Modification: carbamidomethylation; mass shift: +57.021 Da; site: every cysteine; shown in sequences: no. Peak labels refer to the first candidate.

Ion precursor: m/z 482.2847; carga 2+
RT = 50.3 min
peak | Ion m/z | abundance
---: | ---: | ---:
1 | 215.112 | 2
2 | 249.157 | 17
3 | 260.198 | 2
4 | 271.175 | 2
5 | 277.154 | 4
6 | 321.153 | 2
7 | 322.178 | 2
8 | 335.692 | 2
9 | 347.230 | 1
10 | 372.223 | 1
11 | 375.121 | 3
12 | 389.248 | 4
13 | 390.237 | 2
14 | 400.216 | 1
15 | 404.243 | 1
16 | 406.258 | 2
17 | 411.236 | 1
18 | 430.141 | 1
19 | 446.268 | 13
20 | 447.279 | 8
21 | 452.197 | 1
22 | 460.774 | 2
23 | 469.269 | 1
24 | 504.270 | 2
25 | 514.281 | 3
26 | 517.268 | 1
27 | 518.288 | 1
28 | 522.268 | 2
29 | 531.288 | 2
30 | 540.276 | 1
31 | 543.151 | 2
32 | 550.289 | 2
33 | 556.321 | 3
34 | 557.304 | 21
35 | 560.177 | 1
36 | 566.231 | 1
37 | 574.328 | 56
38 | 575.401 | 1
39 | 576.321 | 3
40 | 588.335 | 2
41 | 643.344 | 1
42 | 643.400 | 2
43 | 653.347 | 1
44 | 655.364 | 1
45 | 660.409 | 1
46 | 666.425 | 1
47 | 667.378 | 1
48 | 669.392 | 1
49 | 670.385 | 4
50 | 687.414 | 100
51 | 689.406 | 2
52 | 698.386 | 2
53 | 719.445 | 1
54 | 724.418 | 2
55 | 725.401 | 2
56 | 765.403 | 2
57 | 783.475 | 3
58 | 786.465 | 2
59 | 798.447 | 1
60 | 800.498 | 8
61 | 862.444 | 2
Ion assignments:
y6: 687.414
y5: 574.328
b5-H2O: 557.304
a2: 249.157
y4: 446.268
y7: 800.498
b2: 277.154
y6-NH3: 670.385
y3: 389.248
y5-H2O: 556.321
y7-NH3: 783.475
y6-NH3^2: 335.692
y2-NH3: 271.175
b3: 390.237
b3-H2O: 372.223
b4: 518.288
y6-H2O: 669.392
int LQGT: 400.216
Peptide call: YLLQGTLR (high, 99%)
Modified residues: none; Formula: C44H74N12O12; Calculated monoisotopic mass: 962.5549 Da; Precursor mass error: -0.1 ppm; Backbone bonds with an ion: 5 of 7; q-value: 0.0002; Observed mass: 962.555 Da; Order taken from the database: T6-R8

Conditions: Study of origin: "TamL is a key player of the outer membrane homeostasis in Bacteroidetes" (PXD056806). Organism of origin: Flavobacterium johnsoniae. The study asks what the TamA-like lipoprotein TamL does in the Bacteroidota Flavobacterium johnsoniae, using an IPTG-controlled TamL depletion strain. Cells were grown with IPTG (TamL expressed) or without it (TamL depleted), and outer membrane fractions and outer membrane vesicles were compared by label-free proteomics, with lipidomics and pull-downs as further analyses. The sample: medium: CYE medium. Enzymatic digestion was performed using trypsin. Run on timsTOF Pro.